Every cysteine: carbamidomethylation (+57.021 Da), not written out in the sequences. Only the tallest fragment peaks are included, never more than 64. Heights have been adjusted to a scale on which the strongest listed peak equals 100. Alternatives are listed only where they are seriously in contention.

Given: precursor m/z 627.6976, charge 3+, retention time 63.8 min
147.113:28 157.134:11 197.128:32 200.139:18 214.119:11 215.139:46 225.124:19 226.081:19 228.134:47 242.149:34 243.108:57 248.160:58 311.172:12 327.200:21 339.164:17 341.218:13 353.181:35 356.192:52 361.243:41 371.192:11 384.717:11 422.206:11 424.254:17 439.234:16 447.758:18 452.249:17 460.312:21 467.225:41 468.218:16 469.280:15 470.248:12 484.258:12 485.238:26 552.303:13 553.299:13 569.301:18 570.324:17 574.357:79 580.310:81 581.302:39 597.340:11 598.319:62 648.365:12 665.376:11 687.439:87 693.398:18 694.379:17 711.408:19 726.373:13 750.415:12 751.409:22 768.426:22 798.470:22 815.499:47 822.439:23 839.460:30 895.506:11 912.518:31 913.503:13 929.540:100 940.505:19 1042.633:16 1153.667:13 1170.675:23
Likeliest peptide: ELQNLIGAINQLNVLTK
Conf.: 99%
Mods: none
Theoretical neutral mass: 1880.0731 Da
Explained intensity: 76%
Backbone bonds with an ion: 14 of 16
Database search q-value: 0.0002
Protein's organism: Mus musculus
Neutral mass: 1880.071 Da
Labelled peaks:
147.113 28 y1
157.134 11 unknown
197.128 32 unknown
200.139 18 int(NL-CO)
214.119 11 int(NV)
215.139 46 a2
225.124 19 b2-H2O
226.081 19 unknown
228.134 47 int(NL)
242.149 34 int(LQ)
243.108 57 int(QN)
248.160 58 y2
311.172 12 unknown
327.200 21 int(LNV)
339.164 17 unknown
341.218 13 int(NLI)
353.181 35 b3-H2O
356.192 52 int(LQN)
361.243 41 y3
371.192 11 b3
384.717 11 unknown
422.206 11 unknown
424.254 17 unknown
439.234 16 unknown
447.758 18 unknown
452.249 17 unknown
460.312 21 y4
467.225 41 b4-H2O
468.218 16 unknown
469.280 15 int(LQNL)
470.248 12 unknown
484.258 12 unknown
485.238 26 b4
552.303 13 unknown
553.299 13 unknown
569.301 18 unknown
570.324 17 a5
574.357 79 y5
580.310 81 b5-H2O
581.302 39 unknown
597.340 11 unknown
598.319 62 b5
648.365 12 unknown
665.376 11 unknown
687.439 87 y6
693.398 18 b6-H2O
694.379 17 b6-NH3
711.408 19 b6
726.373 13 unknown
750.415 12 b7-H2O
751.409 22 unknown
768.426 22 b7
798.470 22 y7-NH3
815.499 47 y7
822.439 23 b8-NH3
839.460 30 b8
895.506 11 unknown
912.518 31 y8-NH3
913.503 13 unknown
929.540 100 y8
940.505 19 unknown
1042.633 16 y9
1153.667 13 y11-NH3
1170.675 23 y11

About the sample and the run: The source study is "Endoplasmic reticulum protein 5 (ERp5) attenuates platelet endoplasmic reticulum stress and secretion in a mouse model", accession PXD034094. Sample species: Mus musculus. The sample: genotype: wild type; material: platelet releasate; treatment: thrombin 0.5 U/ml; time: 5 min; sex: male. Proteins were proteolysed with trypsin. Run on Q Exactive HF, fragmented with HCD.